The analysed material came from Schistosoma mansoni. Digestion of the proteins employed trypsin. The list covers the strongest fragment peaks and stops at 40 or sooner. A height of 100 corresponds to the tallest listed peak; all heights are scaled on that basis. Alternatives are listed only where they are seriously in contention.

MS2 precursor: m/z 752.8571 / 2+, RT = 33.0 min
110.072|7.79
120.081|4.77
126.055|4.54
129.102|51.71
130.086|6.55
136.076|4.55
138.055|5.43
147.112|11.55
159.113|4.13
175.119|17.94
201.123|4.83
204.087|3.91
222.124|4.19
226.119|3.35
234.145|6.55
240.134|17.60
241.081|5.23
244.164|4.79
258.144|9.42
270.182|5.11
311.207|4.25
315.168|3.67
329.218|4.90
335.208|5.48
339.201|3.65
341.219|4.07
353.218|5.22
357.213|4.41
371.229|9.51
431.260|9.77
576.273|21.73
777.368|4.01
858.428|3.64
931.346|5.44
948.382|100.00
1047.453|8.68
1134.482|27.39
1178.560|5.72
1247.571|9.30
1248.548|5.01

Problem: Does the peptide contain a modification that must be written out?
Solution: Yes. Modification list: carbamidomethylation on C7.

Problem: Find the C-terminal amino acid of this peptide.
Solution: R = arginine.

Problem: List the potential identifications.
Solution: EKLSVPC[+57.0215]DASNER
Estimated probability: 0.99

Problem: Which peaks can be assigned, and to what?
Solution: 175.12: y1, 201.12: internal LS, 240.13: b2-18, 258.14: b2, 311.21: internal KLS-18, 329.22: internal KLS, 353.22: b3-18, 371.23: b3, 576.27: y5, 948.38: y8, 1047.45: y9, 1134.48: y10, 1247.57: y11

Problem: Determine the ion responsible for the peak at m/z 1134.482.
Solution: Peak m/z 1134.482 -> y10: the last 10 residues (SVPCDASNER), charge 1+.

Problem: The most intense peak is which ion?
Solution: The peak at m/z 948.382 is y8: the last 8 residues (PCDASNER), charge 1+.

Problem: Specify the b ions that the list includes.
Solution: b2 and b3.